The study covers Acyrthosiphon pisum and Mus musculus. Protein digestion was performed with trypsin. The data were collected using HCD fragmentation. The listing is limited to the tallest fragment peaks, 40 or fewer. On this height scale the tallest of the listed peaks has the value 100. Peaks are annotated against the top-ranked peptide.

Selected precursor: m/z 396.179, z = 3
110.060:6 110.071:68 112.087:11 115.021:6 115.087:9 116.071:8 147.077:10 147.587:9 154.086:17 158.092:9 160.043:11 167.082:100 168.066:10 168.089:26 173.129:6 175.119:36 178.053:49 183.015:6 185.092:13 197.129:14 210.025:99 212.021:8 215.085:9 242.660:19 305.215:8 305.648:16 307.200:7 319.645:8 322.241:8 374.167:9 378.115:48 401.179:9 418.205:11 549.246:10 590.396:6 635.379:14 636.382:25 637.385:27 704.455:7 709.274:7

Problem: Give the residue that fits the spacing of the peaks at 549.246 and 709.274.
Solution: The residue matching the gap of 160.028 is cysteine (C) with carbamidomethylation, residue mass 160.031.

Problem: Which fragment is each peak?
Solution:
175.119 → y(1)
418.205 → y(3)
549.246 → y(4)
709.274 → y(5)
147.587 → b(2)++
319.645 → b(5)++
158.092 → y(1)-NH3
401.179 → y(3)-NH3
110.071 → imm(H)
112.087 → imm(R-NH3)

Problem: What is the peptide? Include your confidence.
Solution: HRSPC[Carbamidomethyl]MQDR
Chance of being right: 0.99

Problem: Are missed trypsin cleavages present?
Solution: 1, located after R2.

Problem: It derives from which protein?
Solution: Cytochrome P450 2C37 (Cyp2c37, P56654, Mus musculus), residues 334 to 342 (other genes whose proteins hold it: 10).

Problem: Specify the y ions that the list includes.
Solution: y1, y3, y4 and y5.